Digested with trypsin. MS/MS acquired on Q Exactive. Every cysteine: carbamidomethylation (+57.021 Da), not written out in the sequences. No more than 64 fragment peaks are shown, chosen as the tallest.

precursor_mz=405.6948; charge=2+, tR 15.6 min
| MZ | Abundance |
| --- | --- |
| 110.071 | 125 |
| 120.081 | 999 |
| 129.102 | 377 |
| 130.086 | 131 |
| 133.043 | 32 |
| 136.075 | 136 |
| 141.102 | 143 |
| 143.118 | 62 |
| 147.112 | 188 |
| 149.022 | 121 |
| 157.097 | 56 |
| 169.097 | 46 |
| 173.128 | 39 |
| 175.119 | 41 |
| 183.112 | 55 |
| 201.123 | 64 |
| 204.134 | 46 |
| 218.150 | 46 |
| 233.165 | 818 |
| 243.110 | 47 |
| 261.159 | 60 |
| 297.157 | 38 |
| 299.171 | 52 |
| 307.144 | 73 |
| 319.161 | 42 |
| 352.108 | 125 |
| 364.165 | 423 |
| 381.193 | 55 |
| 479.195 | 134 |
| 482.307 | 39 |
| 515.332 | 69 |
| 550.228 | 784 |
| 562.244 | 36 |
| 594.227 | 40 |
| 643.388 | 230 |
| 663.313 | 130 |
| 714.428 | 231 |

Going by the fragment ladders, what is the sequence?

With a charge of 2+, the precursor at m/z 405.6948 amounts to 809.375 Da as a neutral molecule.

The y ions, taken from the C-terminus, build up from water plus a proton (19.018):
y1 147.112: +128.094 = K
y2 307.144: +160.032 = C(+57.02)
y3 364.165: +57.021 = G
y4 479.195: +115.030 = D
y5 550.228: +71.033 = A
y6 663.313: +113.085 = L/I
How far from the last y ion to MH+? 147.07 = F

Calculated mass 809.374 Da; matched peptide FIADGCK. The masses do not tell L from I, so that choice is not read from the ladders.

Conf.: 0.99
Assigned peaks: 147.112 [y1], 307.144 [y2], 364.165 [y3], 479.195 [y4], 550.228 [y5], 663.313 [y6], 261.159 [b2], 129.102 [y1-H2O], 130.086 [y1-NH3], 233.165 [a2], 120.081 [Imm-F], 133.043 [Imm-C(cam)]